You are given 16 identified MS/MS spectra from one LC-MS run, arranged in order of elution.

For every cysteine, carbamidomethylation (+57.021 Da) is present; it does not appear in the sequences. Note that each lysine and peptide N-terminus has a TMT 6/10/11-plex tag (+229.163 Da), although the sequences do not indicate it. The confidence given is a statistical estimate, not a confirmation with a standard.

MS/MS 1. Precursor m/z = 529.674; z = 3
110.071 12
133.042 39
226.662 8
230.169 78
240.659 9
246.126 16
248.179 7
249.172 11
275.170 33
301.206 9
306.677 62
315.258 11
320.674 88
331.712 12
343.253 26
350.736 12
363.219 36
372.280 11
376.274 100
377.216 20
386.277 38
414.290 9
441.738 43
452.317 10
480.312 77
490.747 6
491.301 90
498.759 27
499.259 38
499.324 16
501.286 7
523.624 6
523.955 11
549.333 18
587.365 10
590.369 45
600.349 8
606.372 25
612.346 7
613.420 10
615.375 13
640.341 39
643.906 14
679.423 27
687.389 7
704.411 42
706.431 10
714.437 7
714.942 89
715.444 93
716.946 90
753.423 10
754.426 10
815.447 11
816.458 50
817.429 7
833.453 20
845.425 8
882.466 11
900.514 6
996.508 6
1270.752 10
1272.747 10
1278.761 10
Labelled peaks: y1 at 376.274, y2 at 491.301, y3 at 590.369, y5 at 816.458, y6++ at 587.365, y7++ at 643.906, b1 at 301.206, b2 at 414.290, b3++ at 386.277, b5++ at 499.324, b7++ at 606.372, intact tag at 230.169
Putative IDs:
#1 ALKPEVDK (prob. 0.99)
Elemental formula: C64[13C]12H130N13[15N]3O19
Bonds covered: 6 of 7
Observed mass: 1586.000 Da

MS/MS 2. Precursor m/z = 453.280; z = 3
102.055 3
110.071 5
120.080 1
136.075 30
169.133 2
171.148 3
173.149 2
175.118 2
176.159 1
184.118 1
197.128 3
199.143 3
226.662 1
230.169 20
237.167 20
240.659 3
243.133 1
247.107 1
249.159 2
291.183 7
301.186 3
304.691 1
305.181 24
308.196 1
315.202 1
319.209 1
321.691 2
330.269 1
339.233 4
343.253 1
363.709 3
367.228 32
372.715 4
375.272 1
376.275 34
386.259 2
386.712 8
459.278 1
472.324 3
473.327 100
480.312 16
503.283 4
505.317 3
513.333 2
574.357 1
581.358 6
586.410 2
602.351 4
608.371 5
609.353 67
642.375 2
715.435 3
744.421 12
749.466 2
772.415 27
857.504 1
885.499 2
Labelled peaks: y1 at 376.275, y2 at 473.327, y2++ at 237.167, y3 at 586.410, y4 at 749.466, b1 at 367.228, b1++ at 184.118, b2 at 480.312, b2++ at 240.659, b3 at 609.353, b3++ at 305.181, b4 at 772.415, b4++ at 386.712, b5 at 885.499, a1 at 339.233, a3 at 581.358, a4 at 744.421, a5 at 857.504, internal LE at 243.133, imm. E at 102.055, imm. H at 110.071, imm. Y at 136.075, intact tag at 230.169
Putative IDs:
#1 HLEYLPK (prob. 0.99)
Elemental formula: C59[13C]8H106N12[15N]2O15
Bonds covered: 6 of 6
Observed mass: 1356.818 Da

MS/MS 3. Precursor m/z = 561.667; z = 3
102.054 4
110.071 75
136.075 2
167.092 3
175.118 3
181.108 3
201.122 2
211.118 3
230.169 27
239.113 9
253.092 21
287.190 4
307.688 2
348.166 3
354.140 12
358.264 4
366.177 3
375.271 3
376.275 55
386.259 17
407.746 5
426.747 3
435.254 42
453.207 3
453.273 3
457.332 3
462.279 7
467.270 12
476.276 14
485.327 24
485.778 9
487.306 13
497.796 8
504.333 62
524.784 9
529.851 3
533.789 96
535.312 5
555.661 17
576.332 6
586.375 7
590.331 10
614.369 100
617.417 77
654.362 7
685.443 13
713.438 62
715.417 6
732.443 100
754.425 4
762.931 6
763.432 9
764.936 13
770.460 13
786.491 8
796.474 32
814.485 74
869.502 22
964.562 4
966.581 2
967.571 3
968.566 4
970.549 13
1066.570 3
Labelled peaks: y1 at 376.275, y2 at 504.333, y3 at 617.417, y4 at 732.443, y5 at 869.502, y5++ at 435.254, y6 at 970.549, y6++ at 485.778, y7++ at 535.312, b1 at 287.190, b2 at 386.259, b3 at 485.327, b4 at 614.369, b5 at 713.438, b6 at 814.485, b7++ at 476.276, b8 at 1066.570, b8++ at 533.789, b9++ at 590.331, b10++ at 654.362, y2-NH3 at 487.306, y4-NH3 at 715.417, b6-H2O at 796.474, b7-H2O++ at 467.270, b8-H2O++ at 524.784, a2 at 358.264, a3 at 457.332, a4 at 586.375, a5 at 685.443, a6 at 786.491, parent-H2O+++ at 555.661, internal VT at 201.122, internal TH-CO at 211.118, internal TH at 239.113, internal HD at 253.092, internal THD at 354.140, internal HDL at 366.177, internal VTHD at 453.207, imm. E at 102.054, imm. H at 110.071, intact tag at 230.169
Putative IDs:
#1 GVVEVTHDLQK (prob. 0.99)
Elemental formula: C69[13C]8H129N17[15N]2O22
Bonds covered: 10 of 10
Observed mass: 1681.979 Da

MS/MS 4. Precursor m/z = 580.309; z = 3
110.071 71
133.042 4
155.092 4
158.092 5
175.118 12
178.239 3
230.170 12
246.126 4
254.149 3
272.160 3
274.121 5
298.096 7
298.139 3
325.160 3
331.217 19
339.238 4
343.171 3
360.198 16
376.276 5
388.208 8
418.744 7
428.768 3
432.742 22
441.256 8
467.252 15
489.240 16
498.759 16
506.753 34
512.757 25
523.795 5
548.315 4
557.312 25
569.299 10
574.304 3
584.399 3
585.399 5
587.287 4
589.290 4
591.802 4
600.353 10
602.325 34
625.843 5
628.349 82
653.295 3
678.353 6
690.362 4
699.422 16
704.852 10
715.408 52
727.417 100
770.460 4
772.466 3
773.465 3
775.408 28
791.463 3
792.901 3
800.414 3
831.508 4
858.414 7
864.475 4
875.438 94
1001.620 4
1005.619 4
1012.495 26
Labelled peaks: y1 at 175.118, y3 at 360.198, y4 at 489.240, y5 at 602.325, y6 at 715.408, y7 at 875.438, y8 at 1012.495, y8++ at 506.753, y10++ at 591.802, y12++ at 704.852, b1 at 331.217, b3 at 557.312, b4 at 628.349, b5 at 727.417, b6 at 864.475, b6++ at 432.742, b7++ at 512.757, b8++ at 569.299, b9++ at 625.843, b10++ at 690.362, y1-NH3 at 158.092, y3-NH3 at 343.171, y7-NH3 at 858.414, a4 at 600.353, a5 at 699.422, parent-H2O+++ at 574.304, internal CL-CO at 246.126, internal CL at 274.121, internal HC at 298.096, internal PEA at 298.139, imm. H at 110.071, imm. C(cam) at 133.042, intact tag at 230.170
Putative IDs:
#1 TPEAVHCLLEQGR (prob. 0.99)
Elemental formula: C71[13C]4H124N21[15N]O23S
Bonds covered: 10 of 12
Observed mass: 1737.905 Da

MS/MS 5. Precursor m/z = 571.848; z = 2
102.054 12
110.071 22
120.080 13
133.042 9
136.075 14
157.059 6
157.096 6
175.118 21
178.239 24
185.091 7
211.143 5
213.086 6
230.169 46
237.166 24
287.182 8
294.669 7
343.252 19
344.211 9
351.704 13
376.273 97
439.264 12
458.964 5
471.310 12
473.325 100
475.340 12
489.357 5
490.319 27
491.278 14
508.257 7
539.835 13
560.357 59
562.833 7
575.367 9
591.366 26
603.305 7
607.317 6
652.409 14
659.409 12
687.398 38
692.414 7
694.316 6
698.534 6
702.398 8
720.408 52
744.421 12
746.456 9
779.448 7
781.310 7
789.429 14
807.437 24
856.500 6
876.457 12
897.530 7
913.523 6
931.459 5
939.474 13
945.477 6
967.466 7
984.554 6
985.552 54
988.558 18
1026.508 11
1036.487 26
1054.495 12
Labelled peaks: y1 at 175.118, y6 at 652.409, y8 at 856.500, b2 at 344.211, b3 at 491.278, b5 at 687.398, b7 at 897.530, y4-NH3 at 439.264, parent-H2O++ at 562.833, imm. F at 120.080, intact tag at 230.169
Putative IDs:
#1 GGFPVPLAR (prob. 0.90)
Elemental formula: C51[13C]4H88N13[15N]O12
Bonds covered: 6 of 8
Observed mass: 1141.681 Da
Probably mixed in: LFTESCSVSPK, 3+, precursor 571.65. Ions: y1 at 376.273, y2 at 473.325, b2 at 490.319, y3 at 560.357, b3 at 591.366, b4 at 720.408, y5 at 746.456, b5 at 807.437, b6 at 967.466, b7 at 1054.495

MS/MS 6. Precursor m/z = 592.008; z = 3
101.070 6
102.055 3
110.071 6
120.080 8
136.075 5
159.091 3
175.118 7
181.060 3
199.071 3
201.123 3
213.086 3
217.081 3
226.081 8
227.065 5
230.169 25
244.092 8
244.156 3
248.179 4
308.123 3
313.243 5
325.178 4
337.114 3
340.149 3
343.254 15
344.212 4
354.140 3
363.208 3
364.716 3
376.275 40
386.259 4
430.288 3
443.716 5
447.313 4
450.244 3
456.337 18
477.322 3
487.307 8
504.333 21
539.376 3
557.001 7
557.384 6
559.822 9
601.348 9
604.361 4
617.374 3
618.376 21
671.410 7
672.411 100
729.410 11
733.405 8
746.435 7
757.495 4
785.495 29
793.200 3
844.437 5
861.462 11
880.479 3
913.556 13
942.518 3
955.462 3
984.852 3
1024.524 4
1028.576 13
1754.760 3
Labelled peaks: y1 at 376.275, y2 at 504.333, y3 at 618.376, y4 at 746.435, y5 at 861.462, b1 at 343.254, b2 at 456.337, b3 at 557.384, b4 at 672.411, b5 at 785.495, b6 at 913.556, b7 at 1028.576, y2-NH3 at 487.307, y2-NH3++ at 244.156, y3-NH3 at 601.348, y4-NH3 at 729.410, y5-NH3 at 844.437, b3-H2O at 539.376, a5 at 757.495, internal TD-H2O at 199.071, internal TD at 217.081, internal QD at 244.092, imm. Q at 101.070, intact tag at 230.169
Putative IDs:
#1 LITDLQDQNQK (prob. 0.99)
Elemental formula: C71[13C]8H134N18[15N]2O25
Bonds covered: 10 of 10
Observed mass: 1773.002 Da

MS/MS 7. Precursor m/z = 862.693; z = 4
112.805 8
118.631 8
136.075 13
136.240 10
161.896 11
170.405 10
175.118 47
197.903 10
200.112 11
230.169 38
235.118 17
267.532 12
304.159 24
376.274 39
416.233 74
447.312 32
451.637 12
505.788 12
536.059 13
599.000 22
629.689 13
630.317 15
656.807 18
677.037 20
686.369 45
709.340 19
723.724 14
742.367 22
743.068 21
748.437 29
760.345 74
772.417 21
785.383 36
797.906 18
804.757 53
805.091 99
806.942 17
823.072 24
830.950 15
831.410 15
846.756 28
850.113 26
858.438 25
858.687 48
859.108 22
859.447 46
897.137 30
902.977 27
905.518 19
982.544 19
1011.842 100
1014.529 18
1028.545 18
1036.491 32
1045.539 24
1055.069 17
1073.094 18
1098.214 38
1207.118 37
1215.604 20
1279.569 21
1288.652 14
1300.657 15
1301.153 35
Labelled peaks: y1 at 175.118, y2 at 304.159, y6 at 760.345, y8 at 1036.491, y11 at 1279.569, y18++ at 1045.539, y23++ at 1300.657, b2 at 416.233, b9++ at 630.317, b16++ at 1028.545, b17+++ at 723.724, b20+++ at 804.757, b21+++ at 859.108, b5-NH3 at 831.410, b12-NH3++ at 797.906, b14-NH3++ at 902.977, parent-NH3++++ at 858.438, imm. Y at 136.075, intact tag at 230.169, b20+++ 13C at 805.091, parent-NH3++++ 13C at 858.687, b21+++ 13C at 859.447, y23++ 13C at 1301.153
Putative IDs:
#1 ADFREPNAEVPRPIPHIGADYIPTEEER (prob. 0.90)
Elemental formula: C150[13C]4H236N41[15N]O48
Bonds covered: 11 of 27
Observed mass: 3446.743 Da

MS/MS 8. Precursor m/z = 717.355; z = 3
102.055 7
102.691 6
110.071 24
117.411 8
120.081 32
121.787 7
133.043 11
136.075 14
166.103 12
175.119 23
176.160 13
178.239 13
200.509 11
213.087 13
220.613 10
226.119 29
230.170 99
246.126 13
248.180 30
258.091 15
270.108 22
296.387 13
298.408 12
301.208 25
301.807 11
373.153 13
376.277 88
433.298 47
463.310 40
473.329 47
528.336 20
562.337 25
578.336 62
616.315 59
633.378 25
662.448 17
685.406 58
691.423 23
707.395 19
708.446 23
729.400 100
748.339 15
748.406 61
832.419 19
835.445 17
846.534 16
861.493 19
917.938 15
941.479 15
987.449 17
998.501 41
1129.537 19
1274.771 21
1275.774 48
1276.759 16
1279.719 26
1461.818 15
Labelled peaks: y1 at 376.277, y2 at 433.298, y3 at 562.337, y4 at 633.378, y5 at 748.406, y6 at 861.493, b3 at 616.315, b4 at 729.400, b6 at 941.479, b7 at 998.501, b8 at 1129.537, internal PDG at 270.108, imm. E at 102.055, imm. C(cam) at 133.043, intact tag at 230.170
Putative IDs:
#1 EEQIPDGMCIDAEGK (prob. 0.99)
Elemental formula: C84[13C]8H150N20[15N]2O32S2
Bonds covered: 11 of 14
Observed mass: 2149.043 Da

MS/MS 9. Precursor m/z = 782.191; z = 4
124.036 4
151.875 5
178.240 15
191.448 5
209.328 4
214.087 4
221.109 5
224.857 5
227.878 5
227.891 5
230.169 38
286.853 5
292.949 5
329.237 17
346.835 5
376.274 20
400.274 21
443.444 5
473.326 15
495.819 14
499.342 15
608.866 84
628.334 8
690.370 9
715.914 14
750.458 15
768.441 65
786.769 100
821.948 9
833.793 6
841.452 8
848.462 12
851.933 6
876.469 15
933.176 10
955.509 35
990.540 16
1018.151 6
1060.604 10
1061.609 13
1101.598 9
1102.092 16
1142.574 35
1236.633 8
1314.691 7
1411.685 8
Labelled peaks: y1 at 376.274, y5++ at 495.819, y7++ at 608.866, y9++ at 715.914, y11++ at 821.948, y17+++ at 786.769, y20+++ at 876.469, y22+++ at 933.176, b1 at 329.237, b2 at 400.274, b3 at 499.342, b6 at 768.441, b14++ at 848.462, b16++ at 955.509, intact tag at 230.169
Putative IDs:
#1 VAVGPDPSLVYRPDVDPEAAKDK (prob. 0.90)
Elemental formula: C132[13C]12H232N31[15N]3O42
Bonds covered: 9 of 22
Observed mass: 3124.735 Da

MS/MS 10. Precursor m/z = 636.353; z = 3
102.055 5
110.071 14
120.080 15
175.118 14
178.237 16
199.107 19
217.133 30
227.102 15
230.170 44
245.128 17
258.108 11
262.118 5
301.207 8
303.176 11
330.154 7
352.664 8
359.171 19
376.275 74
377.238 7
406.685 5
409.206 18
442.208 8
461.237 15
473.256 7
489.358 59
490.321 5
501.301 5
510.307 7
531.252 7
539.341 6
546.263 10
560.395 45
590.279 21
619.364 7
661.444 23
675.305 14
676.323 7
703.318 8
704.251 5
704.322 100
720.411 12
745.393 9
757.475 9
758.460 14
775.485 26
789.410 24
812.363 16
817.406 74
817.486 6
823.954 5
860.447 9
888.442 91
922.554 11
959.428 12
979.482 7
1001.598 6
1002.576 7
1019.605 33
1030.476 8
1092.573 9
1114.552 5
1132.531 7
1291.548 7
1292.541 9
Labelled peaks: y1 at 376.275, y2 at 489.358, y3 at 560.395, y4 at 661.444, y5 at 775.485, y6 at 922.554, y7 at 1019.605, y7++ at 510.307, b1 at 301.207, b2 at 461.237, b3 at 590.279, b4 at 704.322, b5 at 817.406, b6 at 888.442, y5-H2O at 757.475, y5-NH3 at 758.460, y7-H2O at 1001.598, y7-NH3 at 1002.576, y7-H2O++ at 501.301, b8-H2O at 1114.552, a4 at 676.323, a5 at 789.410, a6 at 860.447, internal PF-CO at 217.133, internal PF at 245.128, internal FN at 262.118, internal PFN at 359.171, internal PFNTA at 531.252, imm. E at 102.055, imm. F at 120.080, intact tag at 230.170
Putative IDs:
#1 ACENLAPFNTALK (prob. 0.99)
Elemental formula: C79[13C]8H141N19[15N]2O24S
Bonds covered: 12 of 12
Observed mass: 1906.037 Da

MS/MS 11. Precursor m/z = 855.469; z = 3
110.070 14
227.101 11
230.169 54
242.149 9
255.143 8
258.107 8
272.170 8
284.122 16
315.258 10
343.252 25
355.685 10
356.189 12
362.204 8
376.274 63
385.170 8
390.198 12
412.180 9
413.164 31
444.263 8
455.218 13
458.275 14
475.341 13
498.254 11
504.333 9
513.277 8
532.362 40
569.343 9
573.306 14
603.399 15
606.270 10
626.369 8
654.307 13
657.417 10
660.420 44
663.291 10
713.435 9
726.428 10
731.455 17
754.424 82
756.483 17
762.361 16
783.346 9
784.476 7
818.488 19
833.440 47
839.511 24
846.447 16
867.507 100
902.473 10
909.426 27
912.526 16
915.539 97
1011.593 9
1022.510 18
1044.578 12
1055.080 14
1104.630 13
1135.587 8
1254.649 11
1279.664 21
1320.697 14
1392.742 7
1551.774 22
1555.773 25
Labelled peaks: y1 at 376.274, y2 at 475.341, y3 at 532.362, y4 at 603.399, y5 at 660.420, y6 at 731.455, y7 at 818.488, y8 at 915.539, y8++ at 458.275, y9 at 1044.578, b1 at 343.252, b3 at 569.343, b4 at 626.369, b5 at 754.424, b6 at 867.507, b10 at 1279.664, b11 at 1392.742, a1 at 315.258, a5 at 726.428, a6 at 839.511, internal PE at 227.101, internal QI at 242.149, internal QE at 258.107, internal PEG at 284.122, internal EPSA at 385.170, internal PEGQ at 412.180, internal PEGE at 413.164, internal PEGELQ at 654.307, intact tag at 230.169
Putative IDs:
#1 LPEGQIPEGELQEPSAGAGVK (prob. 0.99)
Elemental formula: C107[13C]8H188N26[15N]2O37
Bonds covered: 16 of 20
Observed mass: 2563.385 Da

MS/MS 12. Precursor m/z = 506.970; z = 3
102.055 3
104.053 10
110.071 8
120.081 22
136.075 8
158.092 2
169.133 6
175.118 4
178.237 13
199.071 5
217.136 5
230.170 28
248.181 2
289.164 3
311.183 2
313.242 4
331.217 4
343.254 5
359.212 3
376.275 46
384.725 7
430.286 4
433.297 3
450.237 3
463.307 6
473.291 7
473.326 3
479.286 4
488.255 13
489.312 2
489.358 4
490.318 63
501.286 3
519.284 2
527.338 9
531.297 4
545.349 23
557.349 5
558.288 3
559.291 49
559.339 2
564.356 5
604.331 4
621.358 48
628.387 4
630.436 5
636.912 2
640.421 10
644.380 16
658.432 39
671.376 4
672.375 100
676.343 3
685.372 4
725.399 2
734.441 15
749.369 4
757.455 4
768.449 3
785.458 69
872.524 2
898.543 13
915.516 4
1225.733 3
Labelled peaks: y1 at 376.275, y2 at 490.318, y3 at 621.358, y3++ at 311.183, y4 at 734.441, b1 at 359.212, b2 at 488.255, b3 at 559.291, b4 at 672.375, b5 at 785.458, b6 at 898.543, y2-NH3 at 473.291, y3-NH3 at 604.331, a1 at 331.217, a3 at 531.297, a4 at 644.380, imm. E at 102.055, imm. M at 104.053, intact tag at 230.170
Putative IDs:
#1 EEALLLMNK (prob. 0.99)
Elemental formula: C62[13C]8H121N13[15N]2O19S
Bonds covered: 8 of 8
Observed mass: 1517.888 Da

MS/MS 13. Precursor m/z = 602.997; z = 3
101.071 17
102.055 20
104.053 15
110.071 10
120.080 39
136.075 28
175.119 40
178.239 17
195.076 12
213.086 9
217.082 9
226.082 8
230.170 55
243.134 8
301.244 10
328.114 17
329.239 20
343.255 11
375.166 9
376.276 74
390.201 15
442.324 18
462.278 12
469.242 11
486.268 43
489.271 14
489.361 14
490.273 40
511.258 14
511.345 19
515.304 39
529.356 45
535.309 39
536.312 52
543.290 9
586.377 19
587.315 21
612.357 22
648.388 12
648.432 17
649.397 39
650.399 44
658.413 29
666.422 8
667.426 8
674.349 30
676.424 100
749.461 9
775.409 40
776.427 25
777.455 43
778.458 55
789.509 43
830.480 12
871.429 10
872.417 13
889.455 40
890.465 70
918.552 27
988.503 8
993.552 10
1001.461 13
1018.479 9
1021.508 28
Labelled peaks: y1 at 175.119, y4 at 486.268, y5 at 587.315, y6 at 674.349, y9 at 1018.479, b1 at 329.239, b2 at 442.324, b3 at 529.356, b4 at 676.424, b5 at 789.509, b6 at 918.552, y4-NH3 at 469.242, y8-H2O at 871.429, y8-NH3 at 872.417, y9-NH3 at 1001.461, b3-H2O at 511.345, b4-H2O at 658.413, a1 at 301.244, a4 at 648.432, internal FIE at 390.201, imm. E at 102.055, imm. F at 120.080, intact tag at 230.170
Putative IDs:
#1 VISFIENTSTPVDR (prob. 0.99)
Elemental formula: C77[13C]4H132N19[15N]O26
Bonds covered: 10 of 13
Observed mass: 1805.969 Da

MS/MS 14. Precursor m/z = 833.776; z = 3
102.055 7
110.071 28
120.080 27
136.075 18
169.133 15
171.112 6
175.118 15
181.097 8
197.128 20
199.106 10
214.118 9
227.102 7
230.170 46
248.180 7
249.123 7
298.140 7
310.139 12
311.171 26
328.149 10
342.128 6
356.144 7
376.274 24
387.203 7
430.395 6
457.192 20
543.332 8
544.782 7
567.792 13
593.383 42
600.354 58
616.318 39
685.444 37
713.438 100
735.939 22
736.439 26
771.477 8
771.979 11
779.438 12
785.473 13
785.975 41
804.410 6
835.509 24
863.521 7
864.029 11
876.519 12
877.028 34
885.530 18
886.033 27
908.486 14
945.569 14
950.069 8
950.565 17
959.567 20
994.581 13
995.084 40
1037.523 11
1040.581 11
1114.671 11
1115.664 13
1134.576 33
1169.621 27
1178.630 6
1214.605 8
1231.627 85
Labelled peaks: y1 at 175.118, y6 at 779.438, y7 at 908.486, y8 at 1037.523, y9 at 1134.576, y9++ at 567.792, y10 at 1231.627, y10++ at 616.318, b3 at 543.332, b4 at 600.354, b5 at 713.438, b8 at 1040.581, b9 at 1169.621, y10-NH3 at 1214.605, a5 at 685.444, internal PTE-H2O at 310.139, internal PTE at 328.149, internal PEE at 356.144, internal PTEE at 457.192, imm. E at 102.055, imm. Y at 136.075, intact tag at 230.170
Putative IDs:
#1 AELGIPTEEVPPEEINYLTR (prob. 0.99)
Elemental formula: C109[13C]4H180N25[15N]O37
Bonds covered: 11 of 19
Observed mass: 2498.306 Da

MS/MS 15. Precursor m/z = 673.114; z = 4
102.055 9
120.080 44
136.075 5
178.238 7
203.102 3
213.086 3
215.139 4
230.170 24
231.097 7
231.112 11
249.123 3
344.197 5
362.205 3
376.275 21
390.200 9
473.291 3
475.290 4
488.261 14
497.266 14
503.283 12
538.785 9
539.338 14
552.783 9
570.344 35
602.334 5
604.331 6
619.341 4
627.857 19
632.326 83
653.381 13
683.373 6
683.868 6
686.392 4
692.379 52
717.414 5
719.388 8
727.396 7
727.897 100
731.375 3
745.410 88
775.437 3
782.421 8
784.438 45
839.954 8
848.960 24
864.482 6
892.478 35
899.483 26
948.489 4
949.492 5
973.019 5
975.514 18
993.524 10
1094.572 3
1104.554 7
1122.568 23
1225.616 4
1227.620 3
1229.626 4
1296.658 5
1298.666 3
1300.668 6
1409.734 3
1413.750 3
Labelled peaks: y1 at 376.275, y2 at 539.338, y3 at 653.381, y4 at 782.421, y5++ at 570.344, y6++ at 627.857, y7++ at 692.379, y8++ at 727.897, y9++ at 784.438, y10++ at 848.960, y11++ at 899.483, y12++ at 973.019, b1 at 390.200, b2 at 503.283, b3 at 632.326, b4 at 745.410, b5 at 892.478, b6 at 993.524, b7 at 1122.568, y6-NH3++ at 619.341, y7-H2O++ at 683.373, y7-NH3++ at 683.868, y8-NH3++ at 719.388, y9-H2O++ at 775.437, y10-H2O++ at 839.954, b4-H2O at 727.396, b6-H2O at 975.514, b7-H2O at 1104.554, a1 at 362.205, a2 at 475.290, a3 at 604.331, a4 at 717.414, a5 at 864.482, a7 at 1094.572, internal TE-CO at 203.102, internal TE-H2O at 213.086, internal TE at 231.097, internal FT-H2O at 231.112, internal FT at 249.123, internal DK at 473.291, internal EDK at 602.334, internal EDKE at 731.375, imm. E at 102.055, imm. F at 120.080, imm. Y at 136.075, intact tag at 230.170
Putative IDs:
#1 CLELFTELAEDKENYK (prob. 0.99)
Elemental formula: C112[13C]12H196N23[15N]3O37S
Bonds covered: 15 of 15
Observed mass: 2688.427 Da

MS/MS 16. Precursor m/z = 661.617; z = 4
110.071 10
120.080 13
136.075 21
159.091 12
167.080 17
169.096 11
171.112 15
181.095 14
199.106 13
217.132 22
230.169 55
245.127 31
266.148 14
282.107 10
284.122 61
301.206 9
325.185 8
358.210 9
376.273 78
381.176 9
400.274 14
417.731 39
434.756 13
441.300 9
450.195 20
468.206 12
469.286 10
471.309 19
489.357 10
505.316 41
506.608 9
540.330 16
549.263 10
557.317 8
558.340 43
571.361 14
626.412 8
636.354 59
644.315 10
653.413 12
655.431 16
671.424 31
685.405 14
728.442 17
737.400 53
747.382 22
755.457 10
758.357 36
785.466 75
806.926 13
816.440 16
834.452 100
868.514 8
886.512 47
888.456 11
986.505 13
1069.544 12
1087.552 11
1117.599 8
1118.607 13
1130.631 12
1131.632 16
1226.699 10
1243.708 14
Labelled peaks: y1 at 376.273, y2 at 505.316, y3 at 636.354, y4 at 737.400, y5 at 834.452, y5++ at 417.731, y8 at 1117.599, b1 at 301.206, b2 at 400.274, b3 at 471.309, b4 at 558.340, b5 at 671.424, b6 at 785.466, b7 at 886.512, b9 at 1130.631, b10 at 1243.708, y5-H2O at 816.440, b4-H2O at 540.330, b5-H2O at 653.413, b10-NH3 at 1226.699, internal PA at 169.096, internal VA at 171.112, internal TP-H2O at 181.095, internal TP at 199.106, internal PF-CO at 217.132, internal PF at 245.127, internal PAD at 284.122, internal PFI at 358.210, internal PADP at 381.176, internal PADPS at 468.206, imm. F at 120.080, intact tag at 230.169, b9 13C at 1131.632
Putative IDs:
#1 AVASLNTPFIPADPSVPTMEK (prob. 0.99)
Elemental formula: C114[13C]8H197N25[15N]2O35S
Bonds covered: 15 of 20
Observed mass: 2642.439 Da

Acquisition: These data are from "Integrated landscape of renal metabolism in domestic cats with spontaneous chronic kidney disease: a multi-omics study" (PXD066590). Species of origin: Felis catus. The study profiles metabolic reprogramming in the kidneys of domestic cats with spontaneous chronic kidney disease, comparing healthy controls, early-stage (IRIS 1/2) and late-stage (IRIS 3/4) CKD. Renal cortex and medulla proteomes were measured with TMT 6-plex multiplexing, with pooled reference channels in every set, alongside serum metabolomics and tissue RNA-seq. Experimental condition: material: kidney cortex. Proteins were subjected to digestion with trypsin. These spectra were measured on Orbitrap Fusion Lumos.